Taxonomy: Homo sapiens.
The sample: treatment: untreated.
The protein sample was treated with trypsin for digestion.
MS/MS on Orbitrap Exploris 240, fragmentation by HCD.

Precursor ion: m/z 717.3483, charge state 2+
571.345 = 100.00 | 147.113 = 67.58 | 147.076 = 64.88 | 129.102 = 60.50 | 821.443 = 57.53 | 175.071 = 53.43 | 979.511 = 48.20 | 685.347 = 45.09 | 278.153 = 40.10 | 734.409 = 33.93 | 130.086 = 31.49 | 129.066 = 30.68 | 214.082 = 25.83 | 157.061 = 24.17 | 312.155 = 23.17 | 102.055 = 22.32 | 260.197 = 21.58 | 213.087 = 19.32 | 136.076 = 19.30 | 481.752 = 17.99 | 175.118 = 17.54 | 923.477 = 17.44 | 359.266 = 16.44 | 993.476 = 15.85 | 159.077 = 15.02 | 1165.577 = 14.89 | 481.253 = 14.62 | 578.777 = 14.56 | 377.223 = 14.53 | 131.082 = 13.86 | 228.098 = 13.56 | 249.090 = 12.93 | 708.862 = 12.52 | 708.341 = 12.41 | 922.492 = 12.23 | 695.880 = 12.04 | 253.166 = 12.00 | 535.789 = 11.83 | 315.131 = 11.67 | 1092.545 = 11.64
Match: M[+15.9949]TDFDRFKVMK
Estimated confidence: very high
Runners-up: none in contention
Modified residues: oxidation on M1 | Theoretical neutral mass: 1432.6843 Da | Mass error: -1.6 ppm | Share of listed intensity explained: 31% | Bond coverage: 5 of 10 | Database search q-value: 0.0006 | Protein: Large ribosomal subunit protein eL14 (RPL14, P50914) | Residues whose order the peaks leave open: M1-T2, F4-K8
Fragment ions:
571.345 = 100.00 = unknown | 147.113 = 67.58 = y1 | 147.076 = 64.88 = unknown | 129.102 = 60.50 = y1-H2O | 821.443 = 57.53 = unknown | 175.071 = 53.43 = unknown | 979.511 = 48.20 = unknown | 685.347 = 45.09 = precursor-CH4SO++ | 278.153 = 40.10 = y2 | 734.409 = 33.93 = unknown | 130.086 = 31.49 = y1-NH3 | 129.066 = 30.68 = unknown | 214.082 = 25.83 = unknown | 157.061 = 24.17 = unknown | 312.155 = 23.17 = unknown | 102.055 = 22.32 = unknown | 260.197 = 21.58 = unknown | 213.087 = 19.32 = unknown | 136.076 = 19.30 = unknown | 481.752 = 17.99 = unknown | 175.118 = 17.54 = unknown | 923.477 = 17.44 = unknown | 359.266 = 16.44 = unknown | 993.476 = 15.85 = b8-CH4SO | 159.077 = 15.02 = unknown | 1165.577 = 14.89 = unknown | 481.253 = 14.62 = unknown | 578.777 = 14.56 = b9++ | 377.223 = 14.53 = y3 | 131.082 = 13.86 = unknown | 228.098 = 13.56 = unknown | 249.090 = 12.93 = b2 | 708.862 = 12.52 = unknown | 708.341 = 12.41 = precursor-H2O++ | 922.492 = 12.23 = unknown | 695.880 = 12.04 = unknown | 253.166 = 12.00 = unknown | 535.789 = 11.83 = y8++ | 315.131 = 11.67 = unknown | 1092.545 = 11.64 = b9-CH4SO